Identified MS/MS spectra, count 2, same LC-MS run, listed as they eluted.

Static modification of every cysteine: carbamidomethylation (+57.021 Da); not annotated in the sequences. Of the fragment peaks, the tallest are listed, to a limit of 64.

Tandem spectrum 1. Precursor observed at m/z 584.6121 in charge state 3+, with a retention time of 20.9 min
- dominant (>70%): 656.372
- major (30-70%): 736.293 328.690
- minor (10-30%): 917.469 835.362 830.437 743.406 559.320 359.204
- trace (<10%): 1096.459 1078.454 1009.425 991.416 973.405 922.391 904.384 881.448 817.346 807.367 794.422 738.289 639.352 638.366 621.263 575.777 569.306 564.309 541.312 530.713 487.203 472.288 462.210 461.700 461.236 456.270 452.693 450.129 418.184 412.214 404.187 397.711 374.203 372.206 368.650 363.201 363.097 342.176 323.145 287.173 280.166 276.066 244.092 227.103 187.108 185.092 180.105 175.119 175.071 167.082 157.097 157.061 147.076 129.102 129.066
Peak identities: 147.076 int SS-CO, 157.061 int SS-H2O, 157.097 int SP-CO, 167.082 int SP-H2O, 175.071 int SS, 175.119 y1, 180.105 y3²⁺, 185.092 int SP, 187.108 int VS, 276.066 int CD, 280.166 y5²⁺, 287.173 b3, 328.690 y6²⁺, 342.176 y3-NH3, 359.204 y3, 363.097 int SCD, 363.201 y7-H2O²⁺, 368.650 b7²⁺, 372.206 y7²⁺, 374.203 b4, 418.184 b8²⁺, 450.129 int SSCD, 452.693 b9-H2O²⁺, 461.236 b5, 461.700 b9²⁺, 472.288 y4, 541.312 y5-H2O, 559.320 y5, 621.263 b6, 638.366 y6-H2O, 639.352 y6-NH3, 656.372 y6, 736.293 b7, 743.406 y7, 807.367 a8, 817.346 b8-H2O, 830.437 y8, 835.362 b8, 904.384 b9-H2O, 917.469 y9, 922.391 b9, 991.416 b10-H2O, 1009.425 b10, 1078.454 b11-H2O, 1096.459 b11
First choice: KSASSCDVSSSPSLPSR
Reliability: 0.99
Theoretical neutral mass: 1750.8156 Da
Explained intensity: 87%

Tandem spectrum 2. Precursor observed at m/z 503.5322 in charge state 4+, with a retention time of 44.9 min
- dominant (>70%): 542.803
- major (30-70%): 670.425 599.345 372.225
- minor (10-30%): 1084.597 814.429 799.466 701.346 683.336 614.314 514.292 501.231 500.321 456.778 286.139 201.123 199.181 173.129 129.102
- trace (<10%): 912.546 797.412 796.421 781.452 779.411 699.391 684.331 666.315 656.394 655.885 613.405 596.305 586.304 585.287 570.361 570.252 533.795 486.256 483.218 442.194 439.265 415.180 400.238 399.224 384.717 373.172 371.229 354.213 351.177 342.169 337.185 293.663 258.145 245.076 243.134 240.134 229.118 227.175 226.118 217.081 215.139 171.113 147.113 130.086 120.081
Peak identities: 129.102 y1-H2O, 130.086 y1-NH3, 147.113 y1, 171.113 int LG, 173.129 int LS-CO, 199.181 int LL-CO, 201.123 int LS, 215.139 int LE-CO, 217.081 a2, 226.118 int PQ, 227.175 int LL, 229.118 int DL, 243.134 int LE, 245.076 b2, 258.145 y2-NH3, 286.139 int LGD, 342.169 b6-H2O²⁺, 351.177 b6²⁺, 354.213 y3-H2O, 371.229 int SLLG, 372.225 y3, 373.172 b3, 399.224 int LLGD, 400.238 y7²⁺, 415.180 int GDLE, 456.778 y8²⁺, 483.218 b4-H2O, 500.321 y4, 501.231 b4, 514.292 y9²⁺, 533.795 y10-H2O²⁺, 542.803 y10²⁺, 596.305 b5-H2O, 599.345 y11²⁺, 613.405 y5, 614.314 b5, 655.885 y12²⁺, 670.425 y6, 683.336 b6-H2O, 701.346 b6, 781.452 y7-H2O, 796.421 b7-H2O, 797.412 b7-NH3, 799.466 y7, 814.429 b7, 912.546 y8, 1084.597 y10
First choice: DEKQLSLLGDLEGLKPQK
Reliability: 0.99
Theoretical neutral mass: 2010.0997 Da
Explained intensity: 87%

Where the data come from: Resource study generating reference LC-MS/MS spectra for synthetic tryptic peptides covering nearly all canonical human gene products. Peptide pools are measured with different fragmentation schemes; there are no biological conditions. Experimental condition: run type: standard. Ion dissociation was performed by HCD. Material: synthetic peptides.